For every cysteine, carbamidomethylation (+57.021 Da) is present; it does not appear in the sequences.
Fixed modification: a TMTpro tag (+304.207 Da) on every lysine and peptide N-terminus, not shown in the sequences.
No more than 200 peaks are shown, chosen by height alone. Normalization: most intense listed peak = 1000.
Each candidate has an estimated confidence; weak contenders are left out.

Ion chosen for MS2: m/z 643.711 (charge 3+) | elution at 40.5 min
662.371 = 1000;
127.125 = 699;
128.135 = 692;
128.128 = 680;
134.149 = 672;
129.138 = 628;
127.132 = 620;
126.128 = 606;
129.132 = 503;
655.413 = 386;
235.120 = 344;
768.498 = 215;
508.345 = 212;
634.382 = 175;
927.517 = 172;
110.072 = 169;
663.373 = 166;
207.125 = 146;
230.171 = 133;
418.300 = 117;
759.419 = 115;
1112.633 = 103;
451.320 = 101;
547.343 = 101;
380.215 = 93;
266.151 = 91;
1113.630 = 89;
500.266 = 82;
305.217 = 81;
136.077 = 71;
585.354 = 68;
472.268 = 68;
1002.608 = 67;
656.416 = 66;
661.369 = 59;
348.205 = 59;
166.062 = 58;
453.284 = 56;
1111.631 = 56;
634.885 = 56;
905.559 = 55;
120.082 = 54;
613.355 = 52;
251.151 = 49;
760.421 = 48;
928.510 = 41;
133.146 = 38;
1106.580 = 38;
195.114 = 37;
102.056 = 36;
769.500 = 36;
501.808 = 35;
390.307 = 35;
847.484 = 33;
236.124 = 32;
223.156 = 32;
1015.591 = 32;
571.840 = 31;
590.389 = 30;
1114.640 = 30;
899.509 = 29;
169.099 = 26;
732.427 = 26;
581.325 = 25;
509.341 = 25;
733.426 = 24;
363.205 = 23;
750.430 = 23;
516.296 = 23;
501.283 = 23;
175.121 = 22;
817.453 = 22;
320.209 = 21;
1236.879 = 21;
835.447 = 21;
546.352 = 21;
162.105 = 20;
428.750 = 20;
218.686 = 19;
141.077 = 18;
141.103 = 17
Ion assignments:
mz,ion
102.06,immonium E
110.07,immonium H
120.08,immonium F
126.13,reporter ion
127.13,reporter ion
127.13,reporter ion
128.13,reporter ion
128.14,reporter ion
129.13,reporter ion
129.14,reporter ion
133.15,reporter ion
134.15,reporter ion
141.10,internal PA-28
169.10,internal PA
195.11,internal PP
207.13,internal PH-28
223.16,internal HL-28
235.12,internal PH
236.12,internal PH M+1
251.15,internal HL
266.15,internal PPA
305.22,cleaved tag
348.21,internal PHL
363.21,internal PPAP
390.31,a1
418.30,b1
451.32,y1
453.28,y5^2
500.27,internal PPAPH
501.81,y6^2
508.35,y2
516.30,internal PAPHL
547.34,b2
581.33,b8^2
634.38,y9^2
634.89,y9^2 M+1
655.41,y3
656.42,y3 M+1
662.37,b3
663.37,b3 M+1
759.42,b4
760.42,b4 M+1
768.50,y4
769.50,y4 M+1
905.56,y5
927.52,b6
1002.61,y6
Possible sequences:
1. LEDPPAPHLFGK, 0.99
Modified residues: only the fixed ones
Chemical formula: C78[13C]14H143N17[15N]4O23
Theoretical neutral mass: 1928.1017 Da
Share of listed intensity explained: 87%
Bond coverage: 10 of 11
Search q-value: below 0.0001
Source protein: Leucine zipper putative tumor suppressor 3 (Lzts3, A2AHG0)
Position in protein: 13-24
Protein's organism: Mus musculus
Measured neutral mass: 1928.111 Da
Residues whose order the peaks leave open: P5-A6

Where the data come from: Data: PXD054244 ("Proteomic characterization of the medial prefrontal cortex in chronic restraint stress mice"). Species sampled: Mus musculus. Sample conditions: material: medial prefrontal cortex. Protease used: trypsin. Acquisition instrument: Orbitrap Fusion Lumos.